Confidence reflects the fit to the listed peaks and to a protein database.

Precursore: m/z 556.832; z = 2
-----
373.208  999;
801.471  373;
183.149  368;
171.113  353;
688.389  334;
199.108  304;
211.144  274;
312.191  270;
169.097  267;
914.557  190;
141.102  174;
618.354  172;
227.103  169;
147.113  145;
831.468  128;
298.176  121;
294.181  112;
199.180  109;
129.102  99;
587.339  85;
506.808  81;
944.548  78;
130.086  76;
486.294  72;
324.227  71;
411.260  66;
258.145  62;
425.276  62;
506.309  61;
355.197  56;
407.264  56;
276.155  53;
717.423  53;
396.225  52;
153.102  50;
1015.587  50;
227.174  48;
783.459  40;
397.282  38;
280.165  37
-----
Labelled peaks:
| m/z | ion |
|---|---|
| 129.102 | y1-H2O |
| 130.086 | y1-NH3 |
| 147.113 | y1 |
| 171.113 | a2 |
| 183.149 | internal PL-CO |
| 199.108 | b2 |
| 199.180 | internal LL-CO |
| 211.144 | internal PL |
| 227.103 | internal PE |
| 227.174 | internal LL |
| 258.145 | y2-H2O |
| 276.155 | y2 |
| 294.181 | b3-H2O |
| 312.191 | b3 |
| 324.227 | internal PLL |
| 355.197 | y3-H2O |
| 373.208 | y3 |
| 397.282 | a4 |
| 407.264 | b4-H2O |
| 425.276 | b4 |
| 486.294 | y4 |
| 506.309 | y9 2+ |
| 587.339 | y5 |
| 688.389 | y6 |
| 783.459 | y7-H2O |
| 801.471 | y7 |
| 914.557 | y8 |
Ranked matches:
1) TPLLTTLPEK (confidence 0.99)
Modifications: none | Bond coverage: 9 of 9 | Precursor neutral mass: 1111.649 Da | Cleavage: one end was not made by the enzyme

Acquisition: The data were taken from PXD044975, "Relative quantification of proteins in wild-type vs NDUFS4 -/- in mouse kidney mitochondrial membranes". Sampled organism(s): Mus musculus. Sample conditions: material: kidney mitochondrial membranes; genotype: wild type; health: healthy; time: age 4-5 weeks. Enzyme: trypsin. MS instrument: Q Exactive HF | fragmentation: HCD.